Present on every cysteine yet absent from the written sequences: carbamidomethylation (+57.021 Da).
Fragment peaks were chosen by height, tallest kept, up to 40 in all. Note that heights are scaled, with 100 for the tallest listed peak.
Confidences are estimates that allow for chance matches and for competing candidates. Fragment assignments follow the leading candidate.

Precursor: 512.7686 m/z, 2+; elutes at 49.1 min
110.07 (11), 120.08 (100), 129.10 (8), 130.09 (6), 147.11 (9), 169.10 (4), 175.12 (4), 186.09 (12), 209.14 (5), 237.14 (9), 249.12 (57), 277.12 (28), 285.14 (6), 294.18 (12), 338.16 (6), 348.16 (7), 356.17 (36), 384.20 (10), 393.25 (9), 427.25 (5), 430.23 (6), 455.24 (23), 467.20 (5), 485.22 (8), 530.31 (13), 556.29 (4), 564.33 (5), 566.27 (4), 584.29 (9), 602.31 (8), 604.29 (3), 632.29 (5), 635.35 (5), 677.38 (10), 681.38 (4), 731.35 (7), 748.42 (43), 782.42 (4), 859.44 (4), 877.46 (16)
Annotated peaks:
110.07  imm. H
120.08  imm. F
129.10  y1-H2O
130.09  y1-NH3
147.11  y1
209.14  internal-HV-CO
237.14  internal-HV
249.12  a2
277.12  b2
285.14  internal-FH
294.18  y2
348.16  b3
356.17  internal-AFH
384.20  internal-FHV
393.25  y3
430.23  y7-H2O++
455.24  internal-AFHV
485.22  internal-EAFH
530.31  y4
604.29  a5
632.29  b5
677.38  y5
731.35  b6
748.42  y6
859.44  y7-H2O
877.46  y7
Interpretation: FEAFHVFK
Assignment confidence: near certain, 99%
Competing matches: -
Calculated mass: 1023.5178 Da; Residues the ladder does not order: none

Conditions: Species: Homo sapiens. Dissociation method: HCD.